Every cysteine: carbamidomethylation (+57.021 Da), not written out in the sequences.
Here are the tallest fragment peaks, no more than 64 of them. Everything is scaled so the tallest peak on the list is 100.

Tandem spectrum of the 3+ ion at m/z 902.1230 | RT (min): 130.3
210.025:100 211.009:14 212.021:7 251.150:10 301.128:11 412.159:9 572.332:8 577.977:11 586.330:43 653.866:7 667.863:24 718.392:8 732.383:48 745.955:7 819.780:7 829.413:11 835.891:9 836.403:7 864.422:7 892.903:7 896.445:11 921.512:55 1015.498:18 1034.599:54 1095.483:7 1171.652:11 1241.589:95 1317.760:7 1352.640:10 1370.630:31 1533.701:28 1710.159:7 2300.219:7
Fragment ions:
| m/z | ion |
|---|---|
| 829.413 | y6 |
| 1015.498 | y7 +W |
| 1241.589 | y9 +PE |
| 1370.630 | y10 +E |
| 1533.701 | y11 +Y |
| 835.891 | y12++ +H |
| 921.512 | b9 |
| 1034.599 | b10 +L |
| 1171.652 | b11 +H |
| 586.330 | b11++ |
| 667.863 | b12++ +Y |
| 732.383 | b13++ +E |
| 896.445 | parent-NH3+++ |
| 251.150 | int(LH) |
| 301.128 | int(HY) |
Candidates:
1. GIPRPAITN(deam)LHYEPEWNYTLYR 85%
2. anything else 15%
Formula: C126H182N32O35
Matched intensity: 66%
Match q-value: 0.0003
Residues the ladder does not order: G1-N9, P14-E15, N17-R22

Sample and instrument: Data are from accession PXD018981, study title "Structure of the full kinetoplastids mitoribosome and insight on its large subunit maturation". Species listed for the study: Leishmania tarentolae and Trypanosoma cruzi cruzi. For digestion, trypsin was used. What were the spectra measured on? Q Exactive.